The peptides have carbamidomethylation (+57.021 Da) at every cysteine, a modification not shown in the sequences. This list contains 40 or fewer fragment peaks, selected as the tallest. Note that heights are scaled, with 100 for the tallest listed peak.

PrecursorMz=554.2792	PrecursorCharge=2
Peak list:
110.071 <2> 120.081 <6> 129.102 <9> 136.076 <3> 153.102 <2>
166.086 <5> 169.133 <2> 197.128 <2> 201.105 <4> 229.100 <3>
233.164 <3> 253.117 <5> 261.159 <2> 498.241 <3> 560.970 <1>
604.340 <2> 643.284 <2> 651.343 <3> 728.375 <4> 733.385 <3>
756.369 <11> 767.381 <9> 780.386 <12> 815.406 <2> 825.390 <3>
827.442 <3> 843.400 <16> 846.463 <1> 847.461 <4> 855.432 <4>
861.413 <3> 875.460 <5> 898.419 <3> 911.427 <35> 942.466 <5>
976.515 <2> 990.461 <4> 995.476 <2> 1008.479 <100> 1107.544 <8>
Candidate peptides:
1. VPMERELSF, very high, 99%
PTMs: none
Elemental formula: C49H78N12O15S
Matched intensity: 72%
Bonds covered: 6 of 8
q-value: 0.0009
Protein match: Glucose-6-phosphatase 3 (G6PC3, Q9BUM1)
Neutral mass: 1106.544 Da
Fragment assignments: 1008.479 y8; 911.427 y7; 780.386 y6; 756.369 PMEREL internal; 1107.544 precursor; 120.081 immonium F; 166.086 y1; 253.117 y2; 942.466 b8; 990.461 y8-18; 855.432 b7; 201.105 PM-28 internal; 827.442 a7; 229.100 PM internal; 651.343 y5; 197.128 b2; 643.284 PMERE internal; 169.133 a2

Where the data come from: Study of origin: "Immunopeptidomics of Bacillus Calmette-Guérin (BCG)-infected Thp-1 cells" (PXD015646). Sample details: organism: Homo sapiens infected with Mycobacterium bovis BCG; strain: THP-1; material: macrophage-like cells (PMA-differentiated); treatment: infection with BCG-GFP; extract: HLA class I-bound peptides (W6/32 immunoprecipitation); fraction: pooled even HPLC fractions. The peptides went into the measurement without being digested by a protease. Which instrument? Orbitrap Fusion Lumos.